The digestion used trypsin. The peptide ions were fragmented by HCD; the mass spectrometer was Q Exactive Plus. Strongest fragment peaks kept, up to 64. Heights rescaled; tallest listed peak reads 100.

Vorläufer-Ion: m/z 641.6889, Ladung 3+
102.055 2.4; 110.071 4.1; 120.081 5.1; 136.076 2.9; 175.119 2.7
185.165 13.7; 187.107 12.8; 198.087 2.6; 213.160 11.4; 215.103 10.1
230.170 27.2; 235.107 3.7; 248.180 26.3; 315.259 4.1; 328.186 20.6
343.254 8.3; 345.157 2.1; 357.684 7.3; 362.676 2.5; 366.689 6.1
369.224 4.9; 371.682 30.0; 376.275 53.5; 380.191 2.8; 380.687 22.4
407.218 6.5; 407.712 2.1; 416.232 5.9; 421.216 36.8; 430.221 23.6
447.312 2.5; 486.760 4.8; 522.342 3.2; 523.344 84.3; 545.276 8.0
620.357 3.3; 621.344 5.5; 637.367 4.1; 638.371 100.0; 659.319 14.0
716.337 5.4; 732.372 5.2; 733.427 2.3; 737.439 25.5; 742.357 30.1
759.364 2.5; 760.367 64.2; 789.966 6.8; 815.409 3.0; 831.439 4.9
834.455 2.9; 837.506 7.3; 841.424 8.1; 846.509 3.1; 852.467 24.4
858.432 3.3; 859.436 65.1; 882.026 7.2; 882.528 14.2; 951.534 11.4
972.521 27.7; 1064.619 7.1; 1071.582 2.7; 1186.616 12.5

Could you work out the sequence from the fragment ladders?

Precursor at m/z 641.6889 and 3+, hence neutral mass 1922.045 Da.

y ions in order from the C-terminus, measured from water plus a proton (19.018):
y1 376.275: +357.257 = K(+229.16)
y2 523.344: +147.069 = F
y3 638.371: +115.027 = possibly D
y4 737.439: +99.068 = V
y5 852.467: +115.028 = D
y6 951.534: +99.067 = V
y7 1064.619: +113.085 = L/I
Going from the last y ion to the whole peptide (MH+): 858.43 = a gap that this step does not resolve

b series from the N-terminal end, starting value H+ (1.007):
b(n) 416.232: +415.225 = tentatively W, or A + D, or E + G, after taking off the terminal +229.16, order unknown
b(n) 545.276: +129.044 = E
b(n) 659.319: +114.043 = N
b(n) 760.367: +101.048 = T
b(n) 859.436: +99.069 = V
b(n) 972.521: +113.085 = L/I
b(n) 1071.582: +99.061 = V
b(n) 1186.616: +115.034 = D

Combined: [gap 415.225]ENTVLVDV[gap 115.027]FK[TMT6plex]. These steps give only the mass of each gap. Any L could be I.

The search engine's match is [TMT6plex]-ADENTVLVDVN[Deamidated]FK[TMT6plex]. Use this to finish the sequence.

415.225 Da is [TMT6plex]-AD, whose residues add up to 415.227.
115.027 Da is N[Deamidated], whose residues add up to 115.027.
Total: 1922.040 Da calculated, 1922.045 Da from the precursor.

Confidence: secure, 99%
Peak annotations:
| m/z | ion |
|---|---|
| 376.275 | y1 |
| 523.344 | y2 |
| 638.371 | y3 |
| 737.439 | y4 |
| 369.224 | y4^2 |
| 852.467 | y5 |
| 951.534 | y6 |
| 1064.619 | y7 |
| 416.232 | b2 |
| 545.276 | b3 |
| 659.319 | b4 |
| 760.367 | b5 |
| 859.436 | b6 |
| 972.521 | b7 |
| 1071.582 | b8 |
| 1186.616 | b9 |
| 620.357 | y3-18 |
| 621.344 | y3-17 |
| 834.455 | y5-18 |
| 742.357 | b5-18 |
| 841.424 | b6-18 |
| 732.372 | a5 |
| 831.439 | a6 |
| 185.165 | int. VL-28 |
| 187.107 | int. VD-28 |
| 213.160 | int. VL |
| 215.103 | int. VD |
| 328.186 | int. LVD |
| 102.055 | immonium E |
| 120.081 | immonium F |
| 230.170 | cleaved tag |